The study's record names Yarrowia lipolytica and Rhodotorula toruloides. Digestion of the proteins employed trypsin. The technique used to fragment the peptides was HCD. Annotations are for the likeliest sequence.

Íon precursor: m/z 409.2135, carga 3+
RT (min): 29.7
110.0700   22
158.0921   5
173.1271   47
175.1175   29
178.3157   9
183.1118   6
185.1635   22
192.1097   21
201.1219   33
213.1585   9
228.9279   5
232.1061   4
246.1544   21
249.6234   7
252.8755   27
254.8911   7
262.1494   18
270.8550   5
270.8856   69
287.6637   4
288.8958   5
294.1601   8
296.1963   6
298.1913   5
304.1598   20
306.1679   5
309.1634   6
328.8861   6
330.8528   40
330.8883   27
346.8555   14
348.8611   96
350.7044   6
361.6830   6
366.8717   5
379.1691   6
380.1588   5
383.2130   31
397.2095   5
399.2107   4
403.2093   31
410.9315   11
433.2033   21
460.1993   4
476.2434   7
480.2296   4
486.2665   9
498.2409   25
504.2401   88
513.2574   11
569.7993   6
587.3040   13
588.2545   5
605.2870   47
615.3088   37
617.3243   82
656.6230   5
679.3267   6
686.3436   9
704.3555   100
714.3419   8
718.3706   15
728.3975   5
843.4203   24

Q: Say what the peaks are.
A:
ion	m/z
y1 +R	175.1175
y2 +A	246.1544
y3 +H	383.2130
y3(2+)	192.1097
y4 +D	498.2409
y4(2+)	249.6234
y5(2+) +L	306.1679
y8(2+) +REE	513.2574
y9(2+) +L	569.7993
b2 +SL	201.1219
b4 +RE	486.2665
b5 +E	615.3088
b6 +L	728.3975
b7 +D	843.4203
y1-NH3	158.0921
y4-H2O	480.2296
y6-H2O(2+)	361.6830
b2-H2O	183.1118
a2	173.1271
p-H2O(3+)	403.2093
immonium H	110.0700

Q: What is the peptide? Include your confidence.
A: SLREELDHAR (prob. 0.99)

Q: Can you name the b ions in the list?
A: b2, b4, b5, b6 and b7.

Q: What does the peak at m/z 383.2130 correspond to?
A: The peak at m/z 383.2130 is y3: the last 3 residues (HAR), charge 1+.